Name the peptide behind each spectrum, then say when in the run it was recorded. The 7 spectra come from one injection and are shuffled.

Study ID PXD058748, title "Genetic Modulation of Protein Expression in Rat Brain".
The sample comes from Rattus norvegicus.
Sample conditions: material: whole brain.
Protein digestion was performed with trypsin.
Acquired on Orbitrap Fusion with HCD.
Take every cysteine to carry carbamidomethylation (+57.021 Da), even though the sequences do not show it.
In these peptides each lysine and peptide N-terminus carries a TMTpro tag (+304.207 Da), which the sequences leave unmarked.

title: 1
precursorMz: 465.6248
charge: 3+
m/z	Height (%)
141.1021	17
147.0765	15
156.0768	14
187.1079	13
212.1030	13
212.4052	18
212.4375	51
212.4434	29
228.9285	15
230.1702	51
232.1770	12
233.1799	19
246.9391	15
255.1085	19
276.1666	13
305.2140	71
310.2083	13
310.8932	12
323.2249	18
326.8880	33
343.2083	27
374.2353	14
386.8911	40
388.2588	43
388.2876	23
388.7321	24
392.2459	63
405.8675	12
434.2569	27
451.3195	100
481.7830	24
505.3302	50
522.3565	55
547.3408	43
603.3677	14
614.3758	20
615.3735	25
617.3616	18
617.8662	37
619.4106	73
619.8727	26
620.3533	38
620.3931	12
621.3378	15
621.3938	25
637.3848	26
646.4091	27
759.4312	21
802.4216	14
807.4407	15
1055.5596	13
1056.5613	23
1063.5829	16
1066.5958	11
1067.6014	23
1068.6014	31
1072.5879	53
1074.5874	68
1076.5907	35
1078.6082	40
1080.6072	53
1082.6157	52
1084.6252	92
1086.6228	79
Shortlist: {"SLDRPAK": "very high"}
Peak labels: 305.2140 is whole tag; 310.2083 is y3++; 388.2588 is y4++; 388.7321 is b4++; 392.2459 is b1; 451.3195 is y1; 505.3302 is b2; 522.3565 is y2; 619.4106 is y3; 620.3533 is b3; 759.4312 is b4-NH3
Retention time: 13.9 min

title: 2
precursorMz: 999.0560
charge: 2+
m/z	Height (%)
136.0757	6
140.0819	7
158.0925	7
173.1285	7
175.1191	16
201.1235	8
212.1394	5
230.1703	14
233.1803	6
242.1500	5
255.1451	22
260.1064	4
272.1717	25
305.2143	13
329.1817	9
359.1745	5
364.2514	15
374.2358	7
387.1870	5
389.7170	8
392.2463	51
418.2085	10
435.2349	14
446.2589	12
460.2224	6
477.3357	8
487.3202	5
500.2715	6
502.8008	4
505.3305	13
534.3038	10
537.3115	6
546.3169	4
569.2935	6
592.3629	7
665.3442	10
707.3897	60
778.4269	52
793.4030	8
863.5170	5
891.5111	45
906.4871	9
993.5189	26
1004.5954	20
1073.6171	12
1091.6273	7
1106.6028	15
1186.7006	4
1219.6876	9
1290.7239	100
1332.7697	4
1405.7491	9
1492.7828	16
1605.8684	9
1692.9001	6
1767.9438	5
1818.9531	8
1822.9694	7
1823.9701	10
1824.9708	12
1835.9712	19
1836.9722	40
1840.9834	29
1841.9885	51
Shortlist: {"SLSDALISLQMVYPR": "very high"}
Peak labels: 136.0757 is Y immonium; 158.0925 is y1-NH3; 173.1285 is int. LS-CO; 175.1191 is y1; 201.1235 is int. LS; 242.1500 is int. LQ; 255.1451 is y2-NH3; 260.1064 is int. QM; 272.1717 is y2; 305.2143 is whole tag; 329.1817 is int. SLQ; 359.1745 is int. QMV; 364.2514 is a1; 387.1870 is int. LSDA; 392.2463 is b1; 418.2085 is y3-NH3; 435.2349 is y3; 460.2224 is int. SLQM; 477.3357 is a2; 487.3202 is b2-H2O; 505.3305 is b2; 534.3038 is y4; 592.3629 is b3; 665.3442 is y5; 707.3897 is b4; 778.4269 is b5; 793.4030 is y6; 863.5170 is a6; 891.5111 is b6; 906.4871 is y7; 993.5189 is y8; 1004.5954 is b7; 1073.6171 is b8-H2O; 1091.6273 is b8; 1106.6028 is y9; 1186.7006 is b9-H2O; 1219.6876 is y10; 1290.7239 is y11; 1332.7697 is b10; 1405.7491 is y12; 1492.7828 is y13; 1605.8684 is y14
Retention time: 84.8 min

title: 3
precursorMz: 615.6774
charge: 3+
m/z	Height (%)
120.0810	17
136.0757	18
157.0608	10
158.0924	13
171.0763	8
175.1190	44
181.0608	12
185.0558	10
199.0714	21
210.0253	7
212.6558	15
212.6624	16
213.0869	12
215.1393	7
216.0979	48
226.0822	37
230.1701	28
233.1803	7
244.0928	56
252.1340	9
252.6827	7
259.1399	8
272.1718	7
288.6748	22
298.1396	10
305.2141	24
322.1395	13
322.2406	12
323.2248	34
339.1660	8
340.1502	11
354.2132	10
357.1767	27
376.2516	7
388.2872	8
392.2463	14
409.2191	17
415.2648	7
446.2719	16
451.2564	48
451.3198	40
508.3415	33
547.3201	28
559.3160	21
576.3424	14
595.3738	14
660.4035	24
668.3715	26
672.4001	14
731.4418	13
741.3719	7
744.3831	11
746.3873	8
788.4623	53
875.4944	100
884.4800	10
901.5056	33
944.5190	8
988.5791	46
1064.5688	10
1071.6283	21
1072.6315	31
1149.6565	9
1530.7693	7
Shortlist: {"RDIPDYLCGK": "very high"}
Peak labels: 136.0757 is Y immonium; 288.6748 is b2++; 305.2141 is whole tag; 451.2564 is b5++; 451.3198 is y1; 508.3415 is y2; 559.3160 is b2-NH3; 576.3424 is b2; 668.3715 is y3; 672.4001 is b3-NH3; 884.4800 is b5-NH3; 901.5056 is b5; 944.5190 is y5; 1064.5688 is b6
Retention time: 44.2 min

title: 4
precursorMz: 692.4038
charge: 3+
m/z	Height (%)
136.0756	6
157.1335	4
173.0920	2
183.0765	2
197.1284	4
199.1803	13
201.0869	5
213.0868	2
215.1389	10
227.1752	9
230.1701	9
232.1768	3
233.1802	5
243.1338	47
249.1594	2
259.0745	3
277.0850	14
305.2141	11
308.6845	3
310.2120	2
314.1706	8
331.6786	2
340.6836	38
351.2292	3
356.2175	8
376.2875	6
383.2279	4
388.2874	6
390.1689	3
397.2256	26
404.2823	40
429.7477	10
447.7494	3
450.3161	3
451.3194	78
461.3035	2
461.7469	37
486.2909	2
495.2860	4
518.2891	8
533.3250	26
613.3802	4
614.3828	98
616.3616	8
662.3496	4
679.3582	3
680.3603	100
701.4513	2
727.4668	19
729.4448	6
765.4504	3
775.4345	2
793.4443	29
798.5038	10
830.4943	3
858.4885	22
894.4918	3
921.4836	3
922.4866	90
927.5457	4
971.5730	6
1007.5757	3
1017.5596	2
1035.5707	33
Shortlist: {"VEM[+15.9949]LEIIEAIYK": "very high"}
Peak labels: 136.0756 is Y immonium; 173.0920 is int. EA-CO; 183.0765 is int. EA-H2O; 199.1803 is int. II-CO; 201.0869 is int. EA; 215.1389 is int. LE-CO; 227.1752 is int. II; 243.1338 is int. LE; 259.0745 is int. EM[+15.9949]-H2O; 277.0850 is int. EM[+15.9949]; 305.2141 is whole tag; 314.1706 is int. IEA; 356.2175 is int. LEI; 376.2875 is a1; 390.1689 is int. EM[+15.9949]L; 404.2823 is b1; 451.3194 is y1; 533.3250 is b2; 614.3828 is y2; 616.3616 is b3-CH4SO; 662.3496 is b3-H2O; 680.3603 is b3; 727.4668 is y3; 729.4448 is b4-CH4SO; 765.4504 is a4; 775.4345 is b4-H2O; 793.4443 is b4; 798.5038 is y4; 858.4885 is b5-CH4SO; 894.4918 is a5; 922.4866 is b5; 927.5457 is y5; 971.5730 is b6-CH4SO; 1007.5757 is a6; 1017.5596 is b6-H2O; 1035.5707 is b6
Retention time: 84.1 min

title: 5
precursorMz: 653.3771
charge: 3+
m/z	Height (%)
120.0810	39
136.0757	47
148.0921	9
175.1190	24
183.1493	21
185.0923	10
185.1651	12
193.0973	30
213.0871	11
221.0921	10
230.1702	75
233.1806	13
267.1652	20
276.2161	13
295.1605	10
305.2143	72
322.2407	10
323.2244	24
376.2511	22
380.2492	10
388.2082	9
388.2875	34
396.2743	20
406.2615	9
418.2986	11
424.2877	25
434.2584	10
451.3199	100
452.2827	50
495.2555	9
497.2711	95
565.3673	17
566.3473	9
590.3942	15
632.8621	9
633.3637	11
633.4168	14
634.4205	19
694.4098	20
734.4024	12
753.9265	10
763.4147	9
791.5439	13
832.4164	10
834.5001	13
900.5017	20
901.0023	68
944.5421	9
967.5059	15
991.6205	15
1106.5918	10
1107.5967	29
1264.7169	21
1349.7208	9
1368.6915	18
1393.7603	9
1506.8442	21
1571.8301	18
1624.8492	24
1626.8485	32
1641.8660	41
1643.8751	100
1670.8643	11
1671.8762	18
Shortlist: {"FLEGSEAEALRK": "very high"}
Peak labels: 120.0810 is F immonium; 305.2143 is whole tag; 396.2743 is y4++; 424.2877 is a1; 451.3199 is y1; 452.2827 is b1; 565.3673 is b2; 590.3942 is y2-NH3; 632.8621 is y9++; 633.3637 is y9++ iso1; 694.4098 is b3; 753.9265 is y11++; 791.5439 is y4; 967.5059 is b6; 991.6205 is y6; 1264.7169 is y9; 1393.7603 is y10; 1506.8442 is y11
Retention time: 50.4 min

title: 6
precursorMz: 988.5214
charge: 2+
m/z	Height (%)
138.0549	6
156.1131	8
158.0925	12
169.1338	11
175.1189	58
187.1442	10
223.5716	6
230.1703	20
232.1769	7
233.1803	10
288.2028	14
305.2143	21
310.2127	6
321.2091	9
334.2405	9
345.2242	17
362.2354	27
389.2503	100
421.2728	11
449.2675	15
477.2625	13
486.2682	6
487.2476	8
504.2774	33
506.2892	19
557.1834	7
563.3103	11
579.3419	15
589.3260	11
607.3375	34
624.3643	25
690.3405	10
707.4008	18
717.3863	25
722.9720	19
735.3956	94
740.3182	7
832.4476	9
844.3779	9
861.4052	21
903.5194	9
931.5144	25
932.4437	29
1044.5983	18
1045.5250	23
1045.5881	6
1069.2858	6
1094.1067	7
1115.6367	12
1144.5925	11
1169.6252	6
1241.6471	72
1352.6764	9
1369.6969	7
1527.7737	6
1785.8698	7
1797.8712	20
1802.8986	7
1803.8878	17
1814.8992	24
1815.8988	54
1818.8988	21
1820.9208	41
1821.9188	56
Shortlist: {"GSGTQPVLAGNGEDTIR": "very high"}
Peak labels: 158.0925 is y1-NH3; 175.1189 is y1; 288.2028 is y2; 305.2143 is whole tag; 310.2127 is int. PVL; 334.2405 is a1; 362.2354 is b1; 389.2503 is y3; 421.2728 is a2; 449.2675 is b2; 486.2682 is y4-H2O; 487.2476 is y4-NH3; 504.2774 is y4; 506.2892 is b3; 579.3419 is a4; 589.3260 is b4-H2O; 607.3375 is b4; 690.3405 is y6; 707.4008 is a5; 717.3863 is b5-H2O; 735.3956 is b5; 832.4476 is b6; 844.3779 is y8-NH3; 861.4052 is y8; 903.5194 is a7; 931.5144 is b7; 932.4437 is y9; 1044.5983 is b8; 1045.5250 is y10; 1115.6367 is b9; 1144.5925 is y11; 1241.6471 is y12; 1352.6764 is y13-NH3; 1369.6969 is y13; 1527.7737 is y15
Retention time: 31.6 min

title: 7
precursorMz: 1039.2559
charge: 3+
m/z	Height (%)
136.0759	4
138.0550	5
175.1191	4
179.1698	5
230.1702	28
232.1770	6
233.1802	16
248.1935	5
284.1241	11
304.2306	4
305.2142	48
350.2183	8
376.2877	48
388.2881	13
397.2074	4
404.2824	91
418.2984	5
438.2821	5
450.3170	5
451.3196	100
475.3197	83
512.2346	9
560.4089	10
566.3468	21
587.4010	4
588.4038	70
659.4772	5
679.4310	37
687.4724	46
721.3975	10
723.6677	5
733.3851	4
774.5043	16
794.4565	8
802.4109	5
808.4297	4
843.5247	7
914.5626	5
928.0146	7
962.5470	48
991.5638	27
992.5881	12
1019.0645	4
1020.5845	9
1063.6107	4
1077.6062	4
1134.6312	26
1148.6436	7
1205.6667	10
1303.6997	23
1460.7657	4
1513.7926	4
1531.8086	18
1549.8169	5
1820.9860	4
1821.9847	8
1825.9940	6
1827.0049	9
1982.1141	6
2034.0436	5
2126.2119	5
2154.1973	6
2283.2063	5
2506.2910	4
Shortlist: {"VALVSSASDAPLRGPEISVPADLDK": "very high"}
Peak labels: 284.1241 is int. DAP; 305.2142 is whole tag; 376.2877 is a1; 397.2074 is int. DAPL; 404.2824 is b1; 438.2821 is int. APLR; 451.3196 is y1; 475.3197 is b2; 512.2346 is int. PADLD; 560.4089 is a3; 566.3468 is y2; 588.4038 is b3; 659.4772 is a4; 679.4310 is y3; 687.4724 is b4; 774.5043 is b5; 794.4565 is y4; 843.5247 is b6-H2O; 914.5626 is b7-H2O; 928.0146 is b16++; 962.5470 is y6; 991.5638 is y16++; 1019.0645 is b18-H2O++; 1077.6062 is b19++; 1134.6312 is b9; 1148.6436 is y8; 1205.6667 is b10; 1982.1141 is y16; 2126.2119 is a19; 2154.1973 is b19
Retention time: 77.1 min